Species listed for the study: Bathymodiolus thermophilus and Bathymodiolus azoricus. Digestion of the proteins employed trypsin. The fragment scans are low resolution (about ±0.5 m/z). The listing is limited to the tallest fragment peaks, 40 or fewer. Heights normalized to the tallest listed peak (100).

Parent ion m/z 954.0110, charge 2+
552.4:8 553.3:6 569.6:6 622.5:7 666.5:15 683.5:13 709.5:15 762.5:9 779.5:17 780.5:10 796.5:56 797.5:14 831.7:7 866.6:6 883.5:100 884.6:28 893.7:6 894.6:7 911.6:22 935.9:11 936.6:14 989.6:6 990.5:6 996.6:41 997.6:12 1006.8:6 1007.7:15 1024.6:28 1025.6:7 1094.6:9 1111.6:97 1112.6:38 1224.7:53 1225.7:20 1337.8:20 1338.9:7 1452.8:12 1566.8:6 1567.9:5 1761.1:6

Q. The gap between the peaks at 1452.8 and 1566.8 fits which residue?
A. The residue mass of asparagine (N) is 114.0, which matches the gap of 114.0.

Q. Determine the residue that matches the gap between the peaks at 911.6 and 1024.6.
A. The observed gap, 113.0, agrees with the residue mass of leucine or isoleucine (L/I), 113.1.

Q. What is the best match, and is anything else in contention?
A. LNLNDLLDISSSTNFLK
Probability: 99%

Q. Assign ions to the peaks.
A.
883.5  y8
1111.6  y10
796.5  y7 or b7
1224.7  y11
996.6  y9
1112.6  y10 iso1
1024.6  b9
884.6  y8 iso1
911.6  b8
1337.8  y12
1225.7  y11 iso1
779.5  b7-NH3
666.5  b6-NH3
709.5  y6
1007.7  b9-NH3
683.5  b6
997.6  y9 iso1
1452.8  y13
780.5  b7-NH3 iso1
1094.6  y10-NH3 or b10-NH3
552.4  b5-H2O
622.5  y5
831.7  y15-H2O++
894.6  b8-NH3
1025.6  b9 iso1
1338.9  y12 iso1
866.6  y8-NH3
893.7  b8-H2O
1566.8  y14
1761.1  b16
1567.9  y14 iso1

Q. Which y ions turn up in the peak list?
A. y5, y6, y8, y9, y10, y11, y12, y13 and y14.

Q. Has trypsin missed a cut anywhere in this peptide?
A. The peptide contains none.